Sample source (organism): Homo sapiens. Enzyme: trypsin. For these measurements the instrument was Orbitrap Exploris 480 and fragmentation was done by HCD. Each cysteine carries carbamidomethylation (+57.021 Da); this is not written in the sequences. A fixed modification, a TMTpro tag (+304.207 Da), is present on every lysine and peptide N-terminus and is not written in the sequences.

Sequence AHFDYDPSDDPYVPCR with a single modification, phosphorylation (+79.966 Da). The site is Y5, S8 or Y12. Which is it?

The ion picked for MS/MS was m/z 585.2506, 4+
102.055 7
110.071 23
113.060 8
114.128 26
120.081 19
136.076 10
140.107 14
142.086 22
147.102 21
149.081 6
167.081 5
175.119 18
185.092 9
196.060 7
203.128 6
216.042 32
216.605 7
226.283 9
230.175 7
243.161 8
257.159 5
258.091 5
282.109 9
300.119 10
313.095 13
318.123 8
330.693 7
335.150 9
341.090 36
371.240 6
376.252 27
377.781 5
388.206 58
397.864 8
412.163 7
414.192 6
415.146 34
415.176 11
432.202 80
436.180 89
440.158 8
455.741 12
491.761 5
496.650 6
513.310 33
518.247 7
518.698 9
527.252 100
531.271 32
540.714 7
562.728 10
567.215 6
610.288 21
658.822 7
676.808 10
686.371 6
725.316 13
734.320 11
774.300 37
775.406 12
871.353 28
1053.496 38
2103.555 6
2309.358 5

Localization to Y12 is in line with y6^2 at 436.180, b10^2 at 734.320 and y6 at 871.353; localization to S8 is not. Looking at y6^2 at 436.180, b6^2 at 527.252 and b6 at 1053.496, the match is with Y12, not with Y5. With the modification at Y12, the peptide reads AHFDYDPSDDPY(ph)VPCR.

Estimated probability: 99%
Fragment annotation: 110.071 (H immonium); 120.081 (F immonium); 136.076 (Y immonium); 167.081 (int. PS-H2O); 175.119 (y1); 185.092 (int. PS); 216.042 (Y(ph) immonium); 216.605 (y3^2); 257.159 (b2^2); 258.091 (int. PC); 282.109 (int. DPS-H2O); 300.119 (int. DPS); 313.095 (int. PY(ph)-CO); 318.123 (y2-NH3); 330.693 (b3^2); 335.150 (y2); 341.090 (int. PY(ph)); 376.252 (b1); 388.206 (b4^2); 414.192 (y3-H2O); 415.146 (int. DPSD); 415.176 (y3-NH3); 432.202 (y3); 436.180 (y6^2); 440.158 (int. PY(ph)V); 513.310 (b2); 518.247 (b6-H2O^2); 527.252 (b6^2); 531.271 (y4); 610.288 (b8-H2O^2); 676.808 (b9^2); 725.316 (b10-H2O^2); 734.320 (b10^2); 774.300 (y5); 775.406 (b4); 871.353 (y6); 1053.496 (b6)